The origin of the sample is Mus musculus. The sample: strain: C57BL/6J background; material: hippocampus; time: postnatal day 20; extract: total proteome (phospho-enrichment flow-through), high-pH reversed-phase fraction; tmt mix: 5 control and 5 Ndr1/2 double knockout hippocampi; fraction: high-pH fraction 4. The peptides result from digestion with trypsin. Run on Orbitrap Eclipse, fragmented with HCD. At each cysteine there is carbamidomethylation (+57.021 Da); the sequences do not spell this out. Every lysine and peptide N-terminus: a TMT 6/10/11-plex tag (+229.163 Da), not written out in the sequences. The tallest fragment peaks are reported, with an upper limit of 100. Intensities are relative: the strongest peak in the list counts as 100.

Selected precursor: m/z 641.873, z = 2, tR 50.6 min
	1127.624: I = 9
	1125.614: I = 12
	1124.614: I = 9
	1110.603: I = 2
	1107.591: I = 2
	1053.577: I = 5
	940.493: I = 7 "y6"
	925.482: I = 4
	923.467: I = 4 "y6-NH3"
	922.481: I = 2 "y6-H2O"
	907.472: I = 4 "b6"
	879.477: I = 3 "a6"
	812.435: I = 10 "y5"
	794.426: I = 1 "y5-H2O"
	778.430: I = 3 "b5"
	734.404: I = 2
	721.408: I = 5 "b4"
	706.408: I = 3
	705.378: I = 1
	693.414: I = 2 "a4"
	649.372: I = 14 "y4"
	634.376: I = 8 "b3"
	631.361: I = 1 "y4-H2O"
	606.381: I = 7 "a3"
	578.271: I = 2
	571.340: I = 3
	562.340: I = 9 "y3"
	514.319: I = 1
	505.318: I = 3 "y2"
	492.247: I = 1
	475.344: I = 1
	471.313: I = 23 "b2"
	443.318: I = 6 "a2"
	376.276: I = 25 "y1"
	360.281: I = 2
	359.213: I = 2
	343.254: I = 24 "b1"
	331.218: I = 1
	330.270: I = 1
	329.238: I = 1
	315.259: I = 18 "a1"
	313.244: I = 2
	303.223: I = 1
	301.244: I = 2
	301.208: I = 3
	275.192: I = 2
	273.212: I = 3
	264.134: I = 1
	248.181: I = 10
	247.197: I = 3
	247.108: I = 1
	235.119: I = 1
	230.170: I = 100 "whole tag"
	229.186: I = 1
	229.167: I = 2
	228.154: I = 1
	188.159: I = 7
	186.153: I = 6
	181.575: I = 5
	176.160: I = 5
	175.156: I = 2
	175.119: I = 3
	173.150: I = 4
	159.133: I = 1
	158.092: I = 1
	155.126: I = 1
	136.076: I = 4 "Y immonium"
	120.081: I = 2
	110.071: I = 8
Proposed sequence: LQYSGEK
Chance of being right: 99%
Molecular formula: C52[13C]8H97N11[15N]2O17; Backbone bonds with an ion: 6 of 6; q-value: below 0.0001; Precursor neutral mass: 1281.731 Da; Stretches of unproven order: none